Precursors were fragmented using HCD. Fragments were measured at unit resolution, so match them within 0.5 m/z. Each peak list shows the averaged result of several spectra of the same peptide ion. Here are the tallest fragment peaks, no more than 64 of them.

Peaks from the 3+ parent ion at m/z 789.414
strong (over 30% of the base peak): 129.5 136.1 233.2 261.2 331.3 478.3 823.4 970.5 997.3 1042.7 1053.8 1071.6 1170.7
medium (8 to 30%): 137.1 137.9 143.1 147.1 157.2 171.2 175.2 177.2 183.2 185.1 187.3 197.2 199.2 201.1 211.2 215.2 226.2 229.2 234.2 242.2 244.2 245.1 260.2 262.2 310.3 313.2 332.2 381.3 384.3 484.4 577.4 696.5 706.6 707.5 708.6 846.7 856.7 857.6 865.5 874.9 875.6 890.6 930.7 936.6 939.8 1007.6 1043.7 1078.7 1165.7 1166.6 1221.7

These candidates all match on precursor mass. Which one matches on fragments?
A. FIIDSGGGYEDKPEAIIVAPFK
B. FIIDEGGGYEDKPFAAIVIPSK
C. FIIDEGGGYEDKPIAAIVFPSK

Candidate C. Looking at matched b and y ions, we get 6 for A, 12 for B and 15 for C.

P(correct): 99%
Fragment matches:
Imm-Y	136.1
y1	147.1
a2	233.2
y2	234.2
b2	261.2
y3-H2O	313.2
y3	331.3
y7^2	381.3
y4	478.3
y5	577.4
y16^2	846.7
y17^2	874.9
y18^2	939.8
y19^2	997.3
y10	1042.7
y10+i	1043.7
y20^2	1053.8
y11	1170.7